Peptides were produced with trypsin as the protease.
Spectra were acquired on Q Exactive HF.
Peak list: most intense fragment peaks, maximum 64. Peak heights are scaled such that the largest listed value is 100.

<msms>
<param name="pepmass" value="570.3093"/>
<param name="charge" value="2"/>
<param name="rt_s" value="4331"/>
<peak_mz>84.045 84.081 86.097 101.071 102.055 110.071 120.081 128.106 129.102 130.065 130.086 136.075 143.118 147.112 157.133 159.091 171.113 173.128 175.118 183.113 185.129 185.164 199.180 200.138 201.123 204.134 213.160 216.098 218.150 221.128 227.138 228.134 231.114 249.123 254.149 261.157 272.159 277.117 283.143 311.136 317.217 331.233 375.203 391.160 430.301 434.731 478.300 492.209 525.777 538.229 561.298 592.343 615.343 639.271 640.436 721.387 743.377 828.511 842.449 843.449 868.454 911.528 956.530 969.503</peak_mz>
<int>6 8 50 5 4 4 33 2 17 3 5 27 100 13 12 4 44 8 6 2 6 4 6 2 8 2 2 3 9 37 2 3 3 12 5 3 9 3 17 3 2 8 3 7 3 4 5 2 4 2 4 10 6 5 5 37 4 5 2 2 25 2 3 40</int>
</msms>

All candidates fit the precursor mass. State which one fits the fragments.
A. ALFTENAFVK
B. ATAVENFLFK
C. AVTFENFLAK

Chosen: C (AVTFENFLAK). Matching the b and y ions to the spectrum gives 2 for A, 1 for B and 11 for C.

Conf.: high, 99%
Assignments: 84.045: E-18 immonium | 84.081: K-17 immonium | 86.097: L/I immonium | 102.055: E immonium | 120.081: F immonium | 129.102: y1-18 | 130.086: y1-17 | 143.118: a2 | 147.112: y1 | 157.133: int LA-28 | 171.113: b2 | 185.129: int LA | 200.138: y2-18 | 201.123: y2-17 | 218.150: y2 | 221.128: int TF-28 | 231.114: int TF-18 | 249.123: int TF | 254.149: b3-18 | 261.157: int FL | 272.159: b3 | 277.117: int FE | 331.233: y3 | 375.203: int NFL | 391.160: int FEN | 434.731: y7(2+) | 478.300: y4 | 492.209: int TFEN | 538.229: int FENF | 561.298: precursor-18(2+) | 592.343: y5 | 721.387: y6 | 868.454: y7 | 969.503: y8